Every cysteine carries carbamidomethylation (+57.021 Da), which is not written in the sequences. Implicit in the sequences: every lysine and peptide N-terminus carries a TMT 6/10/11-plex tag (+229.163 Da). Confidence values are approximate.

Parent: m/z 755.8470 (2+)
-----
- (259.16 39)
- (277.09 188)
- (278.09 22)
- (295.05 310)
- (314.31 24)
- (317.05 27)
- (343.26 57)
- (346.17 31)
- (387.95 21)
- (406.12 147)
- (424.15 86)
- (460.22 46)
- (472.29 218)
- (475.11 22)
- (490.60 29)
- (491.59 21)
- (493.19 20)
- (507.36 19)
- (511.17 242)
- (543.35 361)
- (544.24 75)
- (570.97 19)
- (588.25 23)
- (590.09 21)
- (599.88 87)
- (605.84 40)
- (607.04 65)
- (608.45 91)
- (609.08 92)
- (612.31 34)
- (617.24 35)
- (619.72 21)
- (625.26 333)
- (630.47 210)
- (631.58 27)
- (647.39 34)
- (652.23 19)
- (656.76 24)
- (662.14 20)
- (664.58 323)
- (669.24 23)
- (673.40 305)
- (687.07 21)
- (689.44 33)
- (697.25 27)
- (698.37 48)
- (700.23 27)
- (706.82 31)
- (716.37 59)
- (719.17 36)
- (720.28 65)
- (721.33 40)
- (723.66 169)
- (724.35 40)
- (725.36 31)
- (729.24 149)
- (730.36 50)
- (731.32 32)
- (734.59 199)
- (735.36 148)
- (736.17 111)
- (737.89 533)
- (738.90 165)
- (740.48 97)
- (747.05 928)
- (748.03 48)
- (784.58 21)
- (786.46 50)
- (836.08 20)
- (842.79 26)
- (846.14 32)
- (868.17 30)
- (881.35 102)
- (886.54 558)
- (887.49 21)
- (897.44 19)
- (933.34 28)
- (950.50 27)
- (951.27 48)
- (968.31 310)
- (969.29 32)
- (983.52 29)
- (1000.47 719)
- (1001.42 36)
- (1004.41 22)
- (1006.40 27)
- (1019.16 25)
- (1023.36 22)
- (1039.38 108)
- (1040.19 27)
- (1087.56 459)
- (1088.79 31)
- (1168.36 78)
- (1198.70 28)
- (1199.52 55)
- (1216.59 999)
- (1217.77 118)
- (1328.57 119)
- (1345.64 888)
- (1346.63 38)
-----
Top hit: LEASQQNSEEM[+15.9949]
Assignment confidence: confident, 99%
Intensity explained: 66%; Bonds covered: 9 of 10; Organism: Homo sapiens; Measured neutral mass: 1509.679 Da
Identified fragments:
277.09: y2-18
295.05: y2
343.26: b1
406.12: y3-18
424.15: y3
472.29: b2
493.19: y4-18
511.17: y4
543.35: b3
544.24: b3 13C
612.31: b4-18
625.26: y5
630.47: b4
631.58: b4 13C
740.48: b5-18
747.05: prec-18^2
881.35: y7
886.54: b6
887.49: b6 13C
968.31: y8
969.29: y8 13C
983.52: b7-17
1000.47: b7
1001.42: b7 13C
1039.38: y9
1040.19: y9 13C
1087.56: b8
1168.36: y10
1199.52: b9-17
1216.59: b9
1217.77: b9 13C
1328.57: b10-17
1345.64: b10
1346.63: b10 13C

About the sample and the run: Source organism: Homo sapiens. Experimental condition: fraction: 5. Proteins were cut into peptides with trypsin. Fragmentation was carried out by CID, with Orbitrap Fusion Lumos as the instrument. Expect fragment mass errors of up to 0.5 m/z.